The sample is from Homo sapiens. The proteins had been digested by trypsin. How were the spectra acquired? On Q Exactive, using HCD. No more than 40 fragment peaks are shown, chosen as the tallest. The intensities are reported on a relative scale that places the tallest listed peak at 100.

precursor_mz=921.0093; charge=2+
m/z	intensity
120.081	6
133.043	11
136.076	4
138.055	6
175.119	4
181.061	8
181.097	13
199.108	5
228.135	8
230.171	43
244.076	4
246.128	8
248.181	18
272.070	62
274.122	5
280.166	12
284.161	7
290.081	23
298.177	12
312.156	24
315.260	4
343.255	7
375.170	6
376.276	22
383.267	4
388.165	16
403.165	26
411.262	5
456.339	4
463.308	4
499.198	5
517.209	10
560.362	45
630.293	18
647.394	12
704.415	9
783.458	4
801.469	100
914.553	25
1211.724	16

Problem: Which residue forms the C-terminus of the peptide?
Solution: Lysine, K.

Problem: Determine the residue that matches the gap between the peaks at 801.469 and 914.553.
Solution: Measured gap 113.084 versus residue mass 113.084: a match to leucine or isoleucine (L/I).

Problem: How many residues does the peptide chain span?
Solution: Length: 15 residues.

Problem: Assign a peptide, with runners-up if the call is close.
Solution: (+42.01)-SC(+57.02)INLPTVLPGSPSK(+229.16) (0.99)

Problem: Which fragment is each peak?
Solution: 133.04 [immonium C(cam)], 181.10 [int PT-H2O], 199.11 [int PT], 228.14 [int IN], 230.17 [tag ion], 246.13 [int C(+57.02)I-CO], 272.07 [b2-H2O], 274.12 [int C(+57.02)I], 280.17 [int PTV-H2O], 290.08 [b2], 298.18 [int PTV], 375.17 [a3], 376.28 [y1], 388.17 [int C(+57.02)IN], 403.17 [b3], 411.26 [int LPTV], 463.31 [y2], 499.20 [b4-H2O], 517.21 [b4], 560.36 [y3], 630.29 [b5], 647.39 [y4], 704.42 [y5], 783.46 [y6-H2O], 801.47 [y6], 914.55 [y7], 1211.72 [y10]

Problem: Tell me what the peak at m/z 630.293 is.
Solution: m/z 630.293, ion b5, the first 5 residues (SCINL), charge 1+.